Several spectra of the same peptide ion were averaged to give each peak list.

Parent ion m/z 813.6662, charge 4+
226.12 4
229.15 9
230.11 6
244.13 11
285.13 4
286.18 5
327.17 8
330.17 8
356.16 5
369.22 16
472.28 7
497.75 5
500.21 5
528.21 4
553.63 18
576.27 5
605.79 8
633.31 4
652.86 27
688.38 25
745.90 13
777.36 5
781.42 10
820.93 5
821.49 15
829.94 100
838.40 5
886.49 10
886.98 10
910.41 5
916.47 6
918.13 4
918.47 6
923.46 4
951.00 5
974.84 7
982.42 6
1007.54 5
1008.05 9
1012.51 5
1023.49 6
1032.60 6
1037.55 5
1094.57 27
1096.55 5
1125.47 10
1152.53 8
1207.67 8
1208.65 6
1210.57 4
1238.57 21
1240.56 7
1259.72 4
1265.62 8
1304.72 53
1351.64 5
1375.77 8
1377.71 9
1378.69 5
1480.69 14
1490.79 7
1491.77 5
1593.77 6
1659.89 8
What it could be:
1. SELGISDDHNGIIELPADAPIGTDIREYLK 99%
PTMs: none; Bonds covered: 16 of 29; Order not shown by the fragments: S1-E2, G4-I5, S6-G11, T23-D24, I25-K30
Marked peaks:
226.12 4 "n/a"
229.15 9 "n/a"
230.11 6 "n/a"
244.13 11 "n/a"
285.13 4 "n/a"
286.18 5 "n/a"
327.17 8 "n/a"
330.17 8 "b3"
356.16 5 "n/a"
369.22 16 "internal-PIGT"
472.28 7 "n/a"
497.75 5 "n/a"
500.21 5 "n/a"
528.21 4 "n/a"
553.63 18 "y15^3"
576.27 5 "n/a"
605.79 8 "n/a"
633.31 4 "n/a"
652.86 27 "y11^2"
688.38 25 "y12^2"
745.90 13 "y13^2"
777.36 5 "n/a"
781.42 10 "y14^2"
820.93 5 "y15-H2O^2"
821.49 15 "y6"
829.94 100 "y15^2"
838.40 5 "n/a"
886.49 10 "y16^2"
886.98 10 "y16^2 13C"
910.41 5 "n/a"
916.47 6 "n/a"
918.13 4 "y25^3"
918.47 6 "y25^3 13C"
923.46 4 "n/a"
951.00 5 "y17^2"
974.84 7 "y27^3"
982.42 6 "n/a"
1007.54 5 "y18^2"
1008.05 9 "y18^2 13C"
1012.51 5 "y28^3"
1023.49 6 "n/a"
1032.60 6 "n/a"
1037.55 5 "y8"
1094.57 27 "y9"
1096.55 5 "n/a"
1125.47 10 "b11"
1152.53 8 "n/a"
1207.67 8 "y10"
1208.65 6 "n/a"
1210.57 4 "a12"
1238.57 21 "b12"
1240.56 7 "n/a"
1259.72 4 "n/a"
1265.62 8 "n/a"
1304.72 53 "y11"
1351.64 5 "b13"
1375.77 8 "y12"
1377.71 9 "n/a"
1378.69 5 "n/a"
1480.69 14 "b14"
1490.79 7 "y13"
1491.77 5 "y13 13C"
1593.77 6 "b15"
1659.89 8 "n/a"

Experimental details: Organism of origin: Escherichia coli. Fragmentation = HCD.